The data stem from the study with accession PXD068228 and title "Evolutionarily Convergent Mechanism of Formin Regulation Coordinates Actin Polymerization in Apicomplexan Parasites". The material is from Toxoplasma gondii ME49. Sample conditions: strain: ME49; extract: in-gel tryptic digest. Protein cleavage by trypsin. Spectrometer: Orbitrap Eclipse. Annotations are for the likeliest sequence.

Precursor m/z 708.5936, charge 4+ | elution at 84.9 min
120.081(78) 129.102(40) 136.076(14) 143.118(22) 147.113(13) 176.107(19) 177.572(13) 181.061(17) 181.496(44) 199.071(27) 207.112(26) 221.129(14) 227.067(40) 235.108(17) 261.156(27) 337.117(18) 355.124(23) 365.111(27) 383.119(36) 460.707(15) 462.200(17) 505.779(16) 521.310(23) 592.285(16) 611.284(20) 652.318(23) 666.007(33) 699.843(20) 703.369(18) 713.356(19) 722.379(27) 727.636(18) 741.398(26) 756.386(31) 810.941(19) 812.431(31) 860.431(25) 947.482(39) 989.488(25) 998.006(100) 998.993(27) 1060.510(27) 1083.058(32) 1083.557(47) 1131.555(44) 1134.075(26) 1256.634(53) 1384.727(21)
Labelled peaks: 147.113 (y1 +K), 261.156 (y2 +N), 521.310 (y4 +FL), 741.398 (y6 +GY), 812.431 (y7 +A), 1256.634 (y11), 1384.727 (y12 +K), 810.941 (y14^2 +HV), 947.482 (y17^2 +SAD), 998.006 (y18^2 +T), 703.369 (y19^3 +I), 1083.058 (y20^2 +G), 722.379 (y20^3), 129.102 (y1-18), 989.488 (y18-17^2), 227.067 (b2-18), 207.112 (int SF-28), 235.108 (int SF), 120.081 (Imm-F), 136.076 (Imm-Y), 1083.557 (y20^2 isotope)
ID: EDSSFTGITSADHVKPFAEAGYFLNK
How sure: 90%
Also possible: n/a
PTMs: none; Molecular formula: C128H187N31O42; Monoisotopic mass: 2830.3450 Da; Error: +0.1 ppm; Intensity explained: 53%; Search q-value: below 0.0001; Precursor neutral mass: 2830.345 Da